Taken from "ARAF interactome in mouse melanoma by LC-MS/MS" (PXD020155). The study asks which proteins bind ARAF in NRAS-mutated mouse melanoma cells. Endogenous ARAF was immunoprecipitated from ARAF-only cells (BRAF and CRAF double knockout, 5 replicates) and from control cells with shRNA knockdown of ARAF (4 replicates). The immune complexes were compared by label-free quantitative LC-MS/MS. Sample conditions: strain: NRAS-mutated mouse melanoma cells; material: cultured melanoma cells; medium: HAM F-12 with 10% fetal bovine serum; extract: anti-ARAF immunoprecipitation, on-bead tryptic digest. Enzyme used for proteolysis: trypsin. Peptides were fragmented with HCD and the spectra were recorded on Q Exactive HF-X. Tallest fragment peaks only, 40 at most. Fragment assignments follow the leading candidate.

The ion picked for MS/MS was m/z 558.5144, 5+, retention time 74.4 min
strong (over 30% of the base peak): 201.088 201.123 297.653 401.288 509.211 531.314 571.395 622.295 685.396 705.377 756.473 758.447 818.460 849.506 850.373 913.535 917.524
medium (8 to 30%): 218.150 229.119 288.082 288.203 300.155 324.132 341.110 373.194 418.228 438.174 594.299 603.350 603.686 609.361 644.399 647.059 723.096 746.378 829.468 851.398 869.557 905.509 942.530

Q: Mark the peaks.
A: y2 at 288.203; y3 at 401.288; y5 at 571.395; y7 at 756.473; y8 at 869.557; y16^2 at 849.506; y17^2 at 913.535; y17^3 at 609.361; y18^3 at 647.059; y19^3 at 685.396; y20^3 at 723.096; b3 at 324.132; b4 at 438.174; b5 at 509.211; b6 at 622.295; a6 at 594.299; internal LD-CO at 201.123; internal LD at 229.119

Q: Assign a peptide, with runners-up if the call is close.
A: DAHNALLDIQSSGRAKELLGQGLLLR
Conf.: very strong

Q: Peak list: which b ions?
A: b3, b4, b5 and b6.

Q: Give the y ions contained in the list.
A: y2, y3, y5, y7, y8, y16, y17, y18, y19 and y20.

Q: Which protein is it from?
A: Eukaryotic translation initiation factor 3 subunit C (Eif3c, Q8R1B4), residues 626 to 651.